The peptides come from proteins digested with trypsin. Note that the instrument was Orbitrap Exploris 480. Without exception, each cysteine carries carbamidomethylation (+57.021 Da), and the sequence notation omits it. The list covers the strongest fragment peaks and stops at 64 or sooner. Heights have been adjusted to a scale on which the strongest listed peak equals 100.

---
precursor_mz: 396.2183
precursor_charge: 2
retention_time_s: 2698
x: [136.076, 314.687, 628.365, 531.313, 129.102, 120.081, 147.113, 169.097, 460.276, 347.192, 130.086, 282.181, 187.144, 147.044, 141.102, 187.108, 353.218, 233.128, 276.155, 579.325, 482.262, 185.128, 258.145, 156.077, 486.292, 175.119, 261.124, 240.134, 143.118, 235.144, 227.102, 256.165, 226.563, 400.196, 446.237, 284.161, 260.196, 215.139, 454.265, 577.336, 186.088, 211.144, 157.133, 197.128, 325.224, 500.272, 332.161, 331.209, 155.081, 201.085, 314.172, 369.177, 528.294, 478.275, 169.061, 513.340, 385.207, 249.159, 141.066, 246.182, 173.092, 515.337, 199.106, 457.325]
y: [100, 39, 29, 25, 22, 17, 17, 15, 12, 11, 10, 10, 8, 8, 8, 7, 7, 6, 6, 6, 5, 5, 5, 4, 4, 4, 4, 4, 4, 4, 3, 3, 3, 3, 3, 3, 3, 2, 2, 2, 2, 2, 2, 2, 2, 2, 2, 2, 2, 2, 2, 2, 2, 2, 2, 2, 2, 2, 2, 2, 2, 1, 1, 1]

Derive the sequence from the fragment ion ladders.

A neutral mass of 790.422 Da follows from the precursor at m/z 396.2183 with charge 2+.

y ladder (C-terminus first), start = water + proton (19.018):
y1 147.113: +128.095 = K
y2 276.155: +129.042 = E
y3 347.192: +71.037 = A
y4 460.276: +113.084 = L/I
y5 531.313: +71.037 = A
y6 628.365: +97.052 = P
From the last y ion to the intact peptide (MH+): 163.06 = Y

Start at 1.007 (a proton) and follow the b series from the N-terminus:
b2 261.124: +260.117 = a mass that would fit L/I + M(+15.99), or P + Y
b3 332.161: +71.037 = A

Peptide match YPALAEK; calc. mass 790.423 Da. Note that the steps do not separate L from I.

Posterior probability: 0.99
Peak annotations: immonium Y 136.076 | y6(2+) 314.687 | y6 628.365 | y5 531.313 | y1-H2O 129.102 | y1 147.113 | int PA 169.097 | y4 460.276 | y3 347.192 | y1-NH3 130.086 | int PAL 282.181 | int PA-CO 141.102 | int PALA 353.218 | a2 233.128 | y2 276.155 | int PALAE 482.262 | int AL 185.128 | y2-H2O 258.145 | b2 261.124 | int ALA 256.165 | int AL-CO 157.133 | b3 332.161 | int AE 201.085 | int LAE 314.172 | int ALAE 385.207 | int AE-CO 173.092